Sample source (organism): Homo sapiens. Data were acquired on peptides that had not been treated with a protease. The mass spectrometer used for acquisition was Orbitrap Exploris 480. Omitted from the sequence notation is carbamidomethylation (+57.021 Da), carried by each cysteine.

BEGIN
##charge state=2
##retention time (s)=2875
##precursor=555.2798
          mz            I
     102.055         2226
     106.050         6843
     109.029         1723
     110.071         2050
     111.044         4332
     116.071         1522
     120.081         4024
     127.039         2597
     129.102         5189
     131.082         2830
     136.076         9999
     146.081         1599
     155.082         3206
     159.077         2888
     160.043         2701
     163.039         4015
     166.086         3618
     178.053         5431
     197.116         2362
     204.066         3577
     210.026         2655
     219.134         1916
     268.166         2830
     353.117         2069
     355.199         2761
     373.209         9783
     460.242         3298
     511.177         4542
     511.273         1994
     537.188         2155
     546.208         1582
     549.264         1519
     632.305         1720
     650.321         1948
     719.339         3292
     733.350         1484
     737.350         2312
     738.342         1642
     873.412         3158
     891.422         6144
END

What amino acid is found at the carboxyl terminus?
Serine (S)

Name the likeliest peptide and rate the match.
{"SAYGGLTSPGLS": "confident"}

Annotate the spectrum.
136.08  immonium Y
373.21  y4
106.05  y1
891.42  b10
460.24  y5
719.34  b8-H2O
155.08  internal PG
873.41  b10-H2O
159.08  b2
131.08  a2
268.17  internal PGL
355.20  y4-H2O
737.35  b8
650.32  b7
219.13  y2
632.31  b7-H2O
549.26  b6

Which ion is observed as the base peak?
m/z 136.076 is labelled immonium Y, which refers to the immonium ion of tyrosine.

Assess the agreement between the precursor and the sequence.
By calculation the m/z is 555.2773, which means an error of +4.5 ppm.

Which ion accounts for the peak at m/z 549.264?
The signal at m/z 549.264 is annotated b6: the first 6 residues (SAYGGL), charge 1+.

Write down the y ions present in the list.
y1, y2, y4 and y5.